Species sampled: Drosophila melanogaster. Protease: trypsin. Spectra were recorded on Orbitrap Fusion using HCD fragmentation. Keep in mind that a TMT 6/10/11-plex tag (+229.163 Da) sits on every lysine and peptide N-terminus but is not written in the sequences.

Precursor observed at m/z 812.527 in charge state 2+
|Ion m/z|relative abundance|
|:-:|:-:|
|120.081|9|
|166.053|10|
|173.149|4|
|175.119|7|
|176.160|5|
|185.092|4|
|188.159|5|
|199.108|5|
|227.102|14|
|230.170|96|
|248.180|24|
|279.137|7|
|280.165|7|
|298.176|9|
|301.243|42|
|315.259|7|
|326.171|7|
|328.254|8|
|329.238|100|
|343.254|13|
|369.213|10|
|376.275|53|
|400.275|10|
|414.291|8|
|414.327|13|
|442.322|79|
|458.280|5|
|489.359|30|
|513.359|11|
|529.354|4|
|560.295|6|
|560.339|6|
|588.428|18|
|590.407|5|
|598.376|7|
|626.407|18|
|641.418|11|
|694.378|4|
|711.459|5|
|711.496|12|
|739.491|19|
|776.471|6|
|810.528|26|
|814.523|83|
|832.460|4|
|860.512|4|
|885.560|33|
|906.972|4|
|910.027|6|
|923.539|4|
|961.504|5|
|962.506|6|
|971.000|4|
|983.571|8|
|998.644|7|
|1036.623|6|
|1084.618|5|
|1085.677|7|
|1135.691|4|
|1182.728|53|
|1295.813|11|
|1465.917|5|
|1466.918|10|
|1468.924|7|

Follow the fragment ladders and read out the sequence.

The precursor, m/z 812.527 with charge state 2+, has neutral mass 1623.039 Da.

y series read C-terminus first; origin at water plus a proton (19.018):
y1 376.275: +357.257 = K(+229.16)
y2 489.359: +113.084 = L/I
y3 588.428: +99.069 = V
y5 814.523: +226.095 = a gap that may be E + P (this step gives no order)
y6 885.560: +71.037 = A
y7 998.644: +113.084 = L/I
y8 1085.677: +87.033 = S
y9 1182.728: +97.051 = P
y10 1295.813: +113.085 = L/I
Delta (MH+ - last y): 328.23 = V with the terminal +229.16

b ladder (N-terminus first), start = proton (1.007):
b1 329.238: +328.231 = V with the terminal +229.16
b2 442.322: +113.084 = L/I
b4 626.407: +184.085 = a gap that may be P + S (this step gives no order)
b5 739.491: +113.084 = L/I
b6 810.528: +71.037 = A
b8 1036.623: +226.095 = a gap that may be E + P (this step gives no order)
b9 1135.691: +99.068 = V
Last b ion to MH+ minus water: 470.35 = a gap that may be K(+229.16) + L/I (this step gives no order)

Sequence with mass gaps: VLPSLA<226.095>VLK. L = Leu or Ile.

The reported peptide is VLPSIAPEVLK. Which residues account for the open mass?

Gap 226.095 -> PE (226.095)
The peptide's calculated mass is 1623.038 Da.

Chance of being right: 0.99
Peak identities:
ion	m/z
b1	329.24
tag ion	230.17
y5	814.52
b2	442.32
y1	376.28
y9	1182.73
a1	301.24
y6	885.56
y2	489.36
b6	810.53
b5	739.49
b4	626.41
y3	588.43
internal PE	227.10
a2	414.33
a5	711.50
y10	1295.81
internal PSIA	369.21
internal LPS	298.18
internal PEV	326.17
y8	1085.68
internal LPS-H2O	280.17
y7	998.64
b8	1036.62
internal PE-CO	199.11
b9	1135.69
internal PS	185.09